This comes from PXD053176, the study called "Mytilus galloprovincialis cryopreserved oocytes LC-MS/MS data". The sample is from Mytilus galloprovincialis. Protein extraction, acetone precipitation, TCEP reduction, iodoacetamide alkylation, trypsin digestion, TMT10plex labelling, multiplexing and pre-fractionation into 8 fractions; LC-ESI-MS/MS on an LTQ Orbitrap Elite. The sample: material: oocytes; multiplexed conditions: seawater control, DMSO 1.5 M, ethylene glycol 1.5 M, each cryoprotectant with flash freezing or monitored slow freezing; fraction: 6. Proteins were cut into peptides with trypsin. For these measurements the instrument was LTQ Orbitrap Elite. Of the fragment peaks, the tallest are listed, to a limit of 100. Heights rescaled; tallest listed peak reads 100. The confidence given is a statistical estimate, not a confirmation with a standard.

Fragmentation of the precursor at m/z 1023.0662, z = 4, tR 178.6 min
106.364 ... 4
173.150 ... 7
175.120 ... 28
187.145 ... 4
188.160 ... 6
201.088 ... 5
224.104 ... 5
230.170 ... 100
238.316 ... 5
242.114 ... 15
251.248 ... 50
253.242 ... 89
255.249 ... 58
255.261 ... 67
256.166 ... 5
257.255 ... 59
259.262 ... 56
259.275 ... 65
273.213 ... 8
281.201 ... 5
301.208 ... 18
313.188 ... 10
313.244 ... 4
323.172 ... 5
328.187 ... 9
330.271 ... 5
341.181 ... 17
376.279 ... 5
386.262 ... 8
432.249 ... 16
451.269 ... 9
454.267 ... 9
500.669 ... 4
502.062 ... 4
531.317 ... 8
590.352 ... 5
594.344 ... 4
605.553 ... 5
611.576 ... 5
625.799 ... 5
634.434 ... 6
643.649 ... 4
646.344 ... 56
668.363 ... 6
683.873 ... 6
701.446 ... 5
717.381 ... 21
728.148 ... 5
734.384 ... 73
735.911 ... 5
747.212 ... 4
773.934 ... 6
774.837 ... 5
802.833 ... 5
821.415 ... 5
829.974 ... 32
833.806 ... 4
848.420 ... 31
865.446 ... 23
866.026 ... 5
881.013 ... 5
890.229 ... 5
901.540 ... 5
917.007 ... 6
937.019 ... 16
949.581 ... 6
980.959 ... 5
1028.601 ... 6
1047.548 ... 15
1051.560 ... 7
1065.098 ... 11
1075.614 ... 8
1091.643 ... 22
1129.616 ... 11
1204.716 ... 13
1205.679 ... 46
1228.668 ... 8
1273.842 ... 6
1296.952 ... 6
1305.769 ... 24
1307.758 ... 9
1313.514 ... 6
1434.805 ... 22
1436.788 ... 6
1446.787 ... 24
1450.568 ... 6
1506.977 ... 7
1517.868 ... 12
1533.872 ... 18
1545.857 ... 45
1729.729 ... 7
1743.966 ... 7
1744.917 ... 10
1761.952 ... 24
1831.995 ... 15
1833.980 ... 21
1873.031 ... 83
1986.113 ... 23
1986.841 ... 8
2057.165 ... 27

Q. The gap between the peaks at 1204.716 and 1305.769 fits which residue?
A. Gap of 101.053 observed, consistent with residue mass 101.048 for threonine (T).

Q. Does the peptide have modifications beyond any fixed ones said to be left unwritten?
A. Yes, it has a TMT 6/10/11-plex tag on the N-terminus, a TMT 6/10/11-plex tag on K7 and a TMT 6/10/11-plex tag on K27.

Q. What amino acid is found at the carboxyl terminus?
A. It is arginine (R).

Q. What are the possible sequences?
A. {"[TMT6plex]-AMVDAMK[TMT6plex]PGSVIVDLAAEAGGNVETIK[TMT6plex]PGELYR": 0.99}

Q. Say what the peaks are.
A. 175.12: y1, 201.09: int AE, 224.10: int PGS-H2O, 230.17: intact tag, 242.11: int PGS, 256.17: int LAA, 273.21: a1, 301.21: b1, 328.19: int IVD, 341.18: int PGSV, 432.25: b2, 451.27: y3, 454.27: int PGSVI, 531.32: b3, 594.34: b7-H2O²⁺, 646.34: b4, 717.38: b5, 734.38: y6, 829.97: b12²⁺, 848.42: b6, 917.01: y15²⁺, 937.02: b14²⁺, 1091.64: y7, 1204.72: y8, 1205.68: b7, 1305.77: y9, 1434.81: y10, 1446.79: b10, 1517.87: a11, 1533.87: y11, 1545.86: b11, 1743.97: y14-H2O, 1873.03: b14, 1986.11: b15, 2057.17: b16

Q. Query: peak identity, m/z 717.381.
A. The annotation at m/z 717.381 is b5, which stands for the first 5 residues (AMVDA), charge 1+.

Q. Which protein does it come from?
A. NAD(P) transhydrogenase, mitochondrial (MGAL_10B079845, A0A8B6HSX3), residues 324 to 356.